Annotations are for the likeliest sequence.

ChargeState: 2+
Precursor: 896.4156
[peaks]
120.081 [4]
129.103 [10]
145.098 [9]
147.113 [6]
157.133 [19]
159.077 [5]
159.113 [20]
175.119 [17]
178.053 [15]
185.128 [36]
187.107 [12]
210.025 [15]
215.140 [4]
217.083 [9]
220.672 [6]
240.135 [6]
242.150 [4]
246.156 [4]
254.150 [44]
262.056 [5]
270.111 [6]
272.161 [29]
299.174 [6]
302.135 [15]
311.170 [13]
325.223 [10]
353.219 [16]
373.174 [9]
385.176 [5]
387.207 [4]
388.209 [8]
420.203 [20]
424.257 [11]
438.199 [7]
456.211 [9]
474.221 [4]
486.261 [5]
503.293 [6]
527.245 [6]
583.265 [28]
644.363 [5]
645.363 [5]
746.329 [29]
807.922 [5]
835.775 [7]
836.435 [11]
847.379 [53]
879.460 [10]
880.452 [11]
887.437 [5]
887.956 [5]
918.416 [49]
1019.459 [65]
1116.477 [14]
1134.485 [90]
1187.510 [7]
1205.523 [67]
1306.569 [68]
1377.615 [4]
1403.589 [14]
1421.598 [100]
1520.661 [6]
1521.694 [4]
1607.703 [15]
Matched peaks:
  175.12 y1+ +R
  246.16 y2+ +A
  420.20 y3+ +C[Propionamide]
  583.27 y4+ +Y
  746.33 y5+ +Y
  847.38 y6+ +T
  918.42 y7+ +A
  1019.46 y8+ +T
  1134.49 y9+ +D
  1205.52 y10+ +A
  1306.57 y11+ +T
  1421.60 y12+ +D
  1520.66 y13+ +V
  1607.70 y14+ +S
  185.13 b2+ +IA
  272.16 b3+ +S
  486.26 b5+ +VD
  1116.48 y9-H2O+
  1187.51 y10-H2O+
  1403.59 y12-H2O+
  254.15 b3-H2O+
  353.22 b4-H2O+
  157.13 a2+
  159.08 AS internal
  159.11 SV-CO internal
  187.11 SV internal
  217.08 DT internal
  302.14 SVD internal
  373.17 ASVD internal
ID: IASVDTADTATYYC[Propionamide]AR (0.90)
PTMs: propionamide on C14; Theoretical neutral mass: 1790.8145 Da; Mass error: +1.2 ppm; Cleavages seen: 14 of 15; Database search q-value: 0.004

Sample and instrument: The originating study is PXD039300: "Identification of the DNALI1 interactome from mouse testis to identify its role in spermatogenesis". Material from Mus musculus was analysed. Proteolysis was carried out with trypsin. Fragment m/z values are singly charged equivalents where a charge could be assigned, and as recorded otherwise.